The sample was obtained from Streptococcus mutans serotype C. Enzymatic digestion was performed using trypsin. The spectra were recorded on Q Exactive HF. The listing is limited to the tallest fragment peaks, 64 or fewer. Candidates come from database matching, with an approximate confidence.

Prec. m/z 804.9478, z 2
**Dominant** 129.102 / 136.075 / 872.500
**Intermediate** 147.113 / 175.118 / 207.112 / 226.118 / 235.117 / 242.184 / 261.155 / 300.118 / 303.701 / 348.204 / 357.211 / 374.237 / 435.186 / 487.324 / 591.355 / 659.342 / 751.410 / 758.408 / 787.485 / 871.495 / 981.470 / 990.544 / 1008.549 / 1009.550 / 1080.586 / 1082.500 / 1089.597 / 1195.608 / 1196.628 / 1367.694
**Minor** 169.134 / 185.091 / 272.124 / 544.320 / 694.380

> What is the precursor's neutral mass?
With 1.00728 as the proton mass, (m/z − 1.00728) × 2 = 1607.881 Da.

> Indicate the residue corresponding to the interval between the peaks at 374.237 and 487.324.
gap=113.087; residue=leucine or isoleucine (L/I); residue mass=113.084

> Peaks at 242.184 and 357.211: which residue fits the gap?
The difference is 115.027, which corresponds to aspartate (D), residue mass 115.027.

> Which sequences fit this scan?
IKDYVTDTSVILNK
Certainty: 99%

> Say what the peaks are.
129.102 -> y1-H2O, 136.075 -> Y immonium, 147.113 -> y1, 242.184 -> b2, 261.155 -> y2, 357.211 -> b3, 374.237 -> y3, 487.324 -> y4, 871.495 -> y8-H2O, 990.544 -> y9, 1089.597 -> y10, 1367.694 -> y12
Probable second peptide in the scan: SPDLDAHLVGENIAR/2 at m/z 803.91, with 175.118 -> y1, 185.091 -> b2, 300.118 -> b3, 659.342 -> y6, 758.408 -> y7, 1008.549 -> y9